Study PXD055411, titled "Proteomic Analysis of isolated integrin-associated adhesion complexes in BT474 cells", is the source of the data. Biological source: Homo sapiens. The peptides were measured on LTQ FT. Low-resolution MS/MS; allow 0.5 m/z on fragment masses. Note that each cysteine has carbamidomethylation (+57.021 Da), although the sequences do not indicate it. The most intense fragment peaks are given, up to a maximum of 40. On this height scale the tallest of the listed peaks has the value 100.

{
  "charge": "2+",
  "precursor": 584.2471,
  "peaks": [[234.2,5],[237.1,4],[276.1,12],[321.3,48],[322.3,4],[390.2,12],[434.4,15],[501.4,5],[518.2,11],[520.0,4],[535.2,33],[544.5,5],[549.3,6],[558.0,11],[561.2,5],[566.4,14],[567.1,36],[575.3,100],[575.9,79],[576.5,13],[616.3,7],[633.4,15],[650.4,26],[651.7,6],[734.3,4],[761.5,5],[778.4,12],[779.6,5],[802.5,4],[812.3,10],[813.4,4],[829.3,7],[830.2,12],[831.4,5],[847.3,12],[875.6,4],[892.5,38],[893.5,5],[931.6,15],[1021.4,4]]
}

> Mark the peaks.
- y2, 276.1
- y3, 390.2
- y7, 931.6
- b2, 237.1
- b6, 778.4
- b7, 892.5
- b8, 1021.4
- b4-H3PO4, 434.4
- b6-NH3, 761.5
- b7-NH3, 875.6
- prec-H3PO4²⁺, 535.2
- prec-H2O²⁺, 575.3
- b6 13C, 779.6
- b7 13C, 893.5

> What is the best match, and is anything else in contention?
{"HVKS[+79.9663]MDNEK": "98%"}

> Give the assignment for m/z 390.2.
m/z 390.2, ion y3, the last 3 residues (NEK), charge 1+.

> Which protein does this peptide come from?
Laminin subunit alpha-4 (LAMA4, Q16363), residues 1157 to 1165.

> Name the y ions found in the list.
y2, y3 and y7.